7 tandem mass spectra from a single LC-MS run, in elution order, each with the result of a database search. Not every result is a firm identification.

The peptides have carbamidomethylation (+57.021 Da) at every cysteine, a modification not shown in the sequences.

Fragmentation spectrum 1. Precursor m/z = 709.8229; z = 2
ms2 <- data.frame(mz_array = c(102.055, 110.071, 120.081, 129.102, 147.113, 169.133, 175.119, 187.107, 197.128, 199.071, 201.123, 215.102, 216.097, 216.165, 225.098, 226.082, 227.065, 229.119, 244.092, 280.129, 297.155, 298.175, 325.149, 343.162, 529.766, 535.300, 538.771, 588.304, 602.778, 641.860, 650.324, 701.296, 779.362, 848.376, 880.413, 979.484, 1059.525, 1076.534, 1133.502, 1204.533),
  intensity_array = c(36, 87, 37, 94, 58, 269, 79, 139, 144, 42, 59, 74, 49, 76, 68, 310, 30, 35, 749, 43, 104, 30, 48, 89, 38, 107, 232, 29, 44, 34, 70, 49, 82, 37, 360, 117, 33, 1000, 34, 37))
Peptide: DVAGDIFHQ(deam)QCK (low); else DVAGDIFHQQ(deam)CK (very low)
Fragment annotation under the best match: y1 +K = 147.11; y5 = 701.30; y6 +F = 848.38; y9 +GDI = 1133.50; y10 +A = 1204.53; y10++ = 602.78; b2 +DV = 215.10; b4 +AG = 343.16; y1-H2O = 129.10; b4-H2O = 325.15; a2 = 187.11; imm H = 110.07; imm F = 120.08

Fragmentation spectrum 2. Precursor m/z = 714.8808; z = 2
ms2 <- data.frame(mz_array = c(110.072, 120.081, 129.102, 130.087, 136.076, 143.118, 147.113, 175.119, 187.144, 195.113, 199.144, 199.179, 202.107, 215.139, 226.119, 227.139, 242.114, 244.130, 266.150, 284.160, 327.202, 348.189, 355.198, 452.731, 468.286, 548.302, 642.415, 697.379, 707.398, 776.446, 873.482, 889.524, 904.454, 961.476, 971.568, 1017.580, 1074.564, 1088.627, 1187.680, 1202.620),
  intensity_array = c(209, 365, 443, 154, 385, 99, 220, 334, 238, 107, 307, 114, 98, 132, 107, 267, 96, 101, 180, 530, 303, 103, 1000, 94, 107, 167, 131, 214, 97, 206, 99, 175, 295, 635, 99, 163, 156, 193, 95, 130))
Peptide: (+26)-ISGAIGPCVSLNSK (high)
Modifications: an acetaldehyde adduct on the N-terminus | Mass error: +2.0 ppm | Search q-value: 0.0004
Fragment annotation: y1 +K = 147.11; y3 +NS = 348.19; y5 +SL = 548.30; y8 +PCV = 904.45; y8++ = 452.73; y9 +G = 961.48; y10 +I = 1074.56; y12 +GA = 1202.62; b2 +(+26)-IS = 227.14; b3 +G = 284.16; b4 +A = 355.20; b5 +I = 468.29; y1-H2O = 129.10; y1-NH3 = 130.09; b3-H2O = 266.15; a2 = 199.14; a4 = 327.20

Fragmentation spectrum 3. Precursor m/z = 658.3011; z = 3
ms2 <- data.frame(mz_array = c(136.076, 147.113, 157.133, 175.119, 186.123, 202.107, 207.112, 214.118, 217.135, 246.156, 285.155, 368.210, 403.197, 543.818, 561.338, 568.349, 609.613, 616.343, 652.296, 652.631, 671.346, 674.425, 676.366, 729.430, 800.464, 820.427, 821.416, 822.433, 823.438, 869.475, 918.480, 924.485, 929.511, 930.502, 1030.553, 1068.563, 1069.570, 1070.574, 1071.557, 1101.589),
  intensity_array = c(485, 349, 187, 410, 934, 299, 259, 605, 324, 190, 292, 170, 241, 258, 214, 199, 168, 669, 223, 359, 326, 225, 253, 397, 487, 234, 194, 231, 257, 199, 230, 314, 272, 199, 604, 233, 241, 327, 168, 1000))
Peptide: AGTQIENIEEDFRDGLK with a calcium ion in place of two protons (+37.947 Da) (unlocalised) (very low)
Fragment annotation: y1 +K = 147.11; y6++ = 368.21; precursor-H2O+++ = 652.30; precursor-NH3+++ = 652.63

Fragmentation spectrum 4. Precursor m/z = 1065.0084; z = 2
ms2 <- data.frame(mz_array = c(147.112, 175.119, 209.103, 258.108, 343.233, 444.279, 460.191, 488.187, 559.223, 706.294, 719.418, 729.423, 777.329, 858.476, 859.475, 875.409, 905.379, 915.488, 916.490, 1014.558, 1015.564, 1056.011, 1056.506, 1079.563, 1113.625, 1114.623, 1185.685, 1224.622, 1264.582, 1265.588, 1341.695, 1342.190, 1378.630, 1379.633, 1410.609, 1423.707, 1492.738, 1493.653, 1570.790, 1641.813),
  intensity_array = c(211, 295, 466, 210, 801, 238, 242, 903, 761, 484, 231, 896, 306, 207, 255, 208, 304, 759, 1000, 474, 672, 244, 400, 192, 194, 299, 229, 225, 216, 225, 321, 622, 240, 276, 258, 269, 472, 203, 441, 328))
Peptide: EGAAHAFAQYNLDQFTPVK, carrying a sodium ion in place of a proton (+21.982 Da) at an undetermined site (high)
Fragment annotation: y1 +K = 147.11; y3 +PV = 343.23; y4 +T = 444.28; y6 +QF = 719.42; y10 = 1224.62; y12 +AQ = 1423.71; y13 +F = 1570.79; y14 +A = 1641.81; b5 = 488.19; b6 +A = 559.22; b7 +F = 706.29; b8 +A = 777.33; b9 +Q = 905.38; b13 = 1410.61; a5 = 460.19; precursor-H2O++ = 1056.01; precursor-NH3++ = 1056.51; internal AH = 209.10

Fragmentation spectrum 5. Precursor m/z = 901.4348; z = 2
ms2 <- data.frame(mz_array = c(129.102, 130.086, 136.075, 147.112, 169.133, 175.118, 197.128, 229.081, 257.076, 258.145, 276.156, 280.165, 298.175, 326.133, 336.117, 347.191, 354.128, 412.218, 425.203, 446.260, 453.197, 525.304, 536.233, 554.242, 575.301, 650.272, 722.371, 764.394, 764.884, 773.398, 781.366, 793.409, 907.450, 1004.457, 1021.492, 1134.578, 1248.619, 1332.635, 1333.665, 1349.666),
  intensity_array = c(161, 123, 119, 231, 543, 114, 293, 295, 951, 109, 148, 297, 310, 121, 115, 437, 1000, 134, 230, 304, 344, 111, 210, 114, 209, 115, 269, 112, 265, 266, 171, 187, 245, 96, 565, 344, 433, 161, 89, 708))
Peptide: (+26)-DDPVTNLNNAFEVAEK (high)
Modifications: an acetaldehyde adduct on the N-terminus | Mass error: +1.1 ppm | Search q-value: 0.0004
Fragment annotation: y1 +K = 147.11; y2 +E = 276.16; y3 +A = 347.19; y4 +V = 446.26; y5 +E = 575.30; y6 +F = 722.37; y7 +A = 793.41; y8 +N = 907.45; y9 +N = 1021.49; y10 +L = 1134.58; y11 +N = 1248.62; y12 +T = 1349.67; y14++ +PV = 773.40; b2 +(+26)-DD = 257.08; b3 +P = 354.13; b4 +V = 453.20; b5 +T = 554.24; b7 +NL = 781.37; y1-H2O = 129.10; y1-NH3 = 130.09; y2-H2O = 258.15; y9-NH3 = 1004.46; y12-NH3 = 1332.64; y14-H2O++ = 764.39; y14-NH3++ = 764.88; b3-H2O = 336.12; b5-H2O = 536.23; b6-H2O = 650.27; a2 = 229.08; a3 = 326.13; a4 = 425.20; internal PV-CO = 169.13; internal PV = 197.13; internal PVT-H2O = 280.17; internal PVT = 298.18; internal PVTN = 412.22; internal PVTNL = 525.30

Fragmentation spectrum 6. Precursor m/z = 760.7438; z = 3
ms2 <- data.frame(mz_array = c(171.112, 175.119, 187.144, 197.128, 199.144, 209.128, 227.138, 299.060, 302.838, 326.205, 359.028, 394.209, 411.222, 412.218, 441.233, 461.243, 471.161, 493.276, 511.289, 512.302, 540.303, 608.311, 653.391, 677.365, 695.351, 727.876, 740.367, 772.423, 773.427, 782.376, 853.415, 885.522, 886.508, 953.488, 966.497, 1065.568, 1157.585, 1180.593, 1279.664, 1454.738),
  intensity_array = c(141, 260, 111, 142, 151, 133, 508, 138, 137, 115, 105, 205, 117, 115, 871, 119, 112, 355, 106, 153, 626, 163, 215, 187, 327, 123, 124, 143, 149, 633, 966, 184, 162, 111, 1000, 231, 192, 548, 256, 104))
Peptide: (+26)-LGQSVTTIPTVGFNVETVTYK (low)
Fragment annotation: y3 +TYK = 411.22; y8 = 953.49; y10 +GF = 1157.59; y13 +PTV = 1454.74; y13++ = 727.88; b2 +(+26)-LG = 197.13; b4 +QS = 412.22; b5 +V = 511.29; b4-H2O = 394.21; b5-H2O = 493.28

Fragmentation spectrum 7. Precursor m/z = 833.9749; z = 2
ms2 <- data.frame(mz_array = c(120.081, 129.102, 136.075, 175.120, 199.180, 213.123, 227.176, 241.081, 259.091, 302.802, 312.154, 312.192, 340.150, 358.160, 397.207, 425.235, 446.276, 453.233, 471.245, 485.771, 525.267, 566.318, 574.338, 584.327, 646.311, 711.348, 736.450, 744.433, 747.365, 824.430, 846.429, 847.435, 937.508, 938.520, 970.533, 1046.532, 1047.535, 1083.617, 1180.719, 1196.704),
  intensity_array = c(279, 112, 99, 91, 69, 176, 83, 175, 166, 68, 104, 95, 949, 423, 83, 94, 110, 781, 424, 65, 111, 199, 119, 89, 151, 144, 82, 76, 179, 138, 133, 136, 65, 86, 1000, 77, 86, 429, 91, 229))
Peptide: (ac)-TDVLILPEAVQWIK (moderate)
Fragment annotation: y3 +WIK = 446.28; y4 +Q = 574.34; y6 +AV = 744.43; y8 +PE = 970.53; y8++ = 485.77; y9 +L = 1083.62; y10 +I = 1196.70; b2 +(ac)-TD = 259.09; b3 +V = 358.16; b4 +L = 471.25; b5 +I = 584.33; y1-H2O = 129.10; b2-H2O = 241.08; b3-H2O = 340.15; b4-H2O = 453.23; b5-H2O = 566.32; internal LI-CO = 199.18; internal LI = 227.18; internal PEAV = 397.21; internal PEAVQ = 525.27; internal PEAVQW = 711.35

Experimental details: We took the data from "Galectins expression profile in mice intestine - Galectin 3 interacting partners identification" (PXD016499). In terms of species, the sample is from Mus musculus. Conditions of this sample: strain: C57BL/6; material: jejunum enterocytes. Protein cleavage by trypsin. Fragmentation: HCD.